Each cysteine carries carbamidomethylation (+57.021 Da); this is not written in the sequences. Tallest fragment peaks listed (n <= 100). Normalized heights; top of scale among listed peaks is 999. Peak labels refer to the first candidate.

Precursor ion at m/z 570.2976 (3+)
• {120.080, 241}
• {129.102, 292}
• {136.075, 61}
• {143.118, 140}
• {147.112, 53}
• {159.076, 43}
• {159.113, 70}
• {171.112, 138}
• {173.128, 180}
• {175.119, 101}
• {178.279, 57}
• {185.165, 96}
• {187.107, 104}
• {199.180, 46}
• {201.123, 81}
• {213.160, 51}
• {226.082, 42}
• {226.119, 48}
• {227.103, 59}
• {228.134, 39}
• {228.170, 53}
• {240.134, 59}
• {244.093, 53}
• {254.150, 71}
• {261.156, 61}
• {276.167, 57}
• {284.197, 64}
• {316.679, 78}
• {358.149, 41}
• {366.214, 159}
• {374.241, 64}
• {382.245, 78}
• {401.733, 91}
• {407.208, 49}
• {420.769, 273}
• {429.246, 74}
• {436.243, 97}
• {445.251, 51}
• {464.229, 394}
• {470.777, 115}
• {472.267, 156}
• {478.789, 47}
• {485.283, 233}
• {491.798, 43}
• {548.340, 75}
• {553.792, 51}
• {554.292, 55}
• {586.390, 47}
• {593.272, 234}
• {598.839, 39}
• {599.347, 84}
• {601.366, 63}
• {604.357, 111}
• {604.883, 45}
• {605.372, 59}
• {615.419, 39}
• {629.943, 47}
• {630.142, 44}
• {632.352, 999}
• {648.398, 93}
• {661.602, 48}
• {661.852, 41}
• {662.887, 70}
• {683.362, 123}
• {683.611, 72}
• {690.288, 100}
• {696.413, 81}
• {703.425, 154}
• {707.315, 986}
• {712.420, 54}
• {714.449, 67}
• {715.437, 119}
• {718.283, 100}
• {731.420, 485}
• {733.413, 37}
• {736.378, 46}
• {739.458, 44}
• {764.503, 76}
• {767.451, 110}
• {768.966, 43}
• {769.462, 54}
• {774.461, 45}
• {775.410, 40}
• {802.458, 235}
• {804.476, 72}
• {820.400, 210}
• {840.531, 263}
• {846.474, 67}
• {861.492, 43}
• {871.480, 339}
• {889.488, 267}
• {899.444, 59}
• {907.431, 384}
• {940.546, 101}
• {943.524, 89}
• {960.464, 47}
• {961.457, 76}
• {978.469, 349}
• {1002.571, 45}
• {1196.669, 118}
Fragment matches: 120.080 [imm F], 143.118 [internal-VA-CO], 159.076 [internal-AS], 171.112 [internal-VA], 173.128 [internal-SI-CO], 175.119 [y(1)], 201.123 [internal-SI], 226.082 [internal-NE-H2O], 228.134 [internal-IN], 244.093 [internal-NE], 276.167 [y(2)], 316.679 [b(6) 2+], 366.214 [b(7) 2+], 401.733 [b(8) 2+], 407.208 [y(3)], 436.243 [b(9)-H2O 2+], 445.251 [b(9) 2+], 464.229 [y(4)], 485.283 [b(5)], 593.272 [y(5)], 604.357 [a(6)], 632.352 [b(6)], 690.288 [y(6)-NH3], 703.425 [a(7)], 707.315 [y(6)], 731.420 [b(7)], 774.461 [a(8)], 802.458 [b(8)], 820.400 [y(7)], 861.492 [a(9)], 871.480 [b(9)-H2O], 889.488 [b(9)], 907.431 [y(8)], 960.464 [y(9)-H2O], 978.469 [y(9)], 1002.571 [b(10)]
Sequence: RSIAGFVASINEGMTR, almost certain, 99%
Modifications: none
Monoisotopic mass: 1707.8726 Da
Precursor mass error: -1.0 ppm
Matched intensity: 60%
Bonds covered: 11 of 15
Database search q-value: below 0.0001
From protein: Piwi-like protein 1 (Piwil1, Q9JMB7)
Organism: Mus musculus
Neutral mass: 1707.871 Da

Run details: Species of origin: Mus musculus. Sample details: material: chromatoid body from testis; genotype: control (Smg6 floxed, Ngn3-Cre negative); extract: DDX4 immunoprecipitation (chromatoid body isolation). Digestion of the proteins employed trypsin. Tandem mass spectra were obtained on LTQ Orbitrap Elite by means of HCD fragmentation.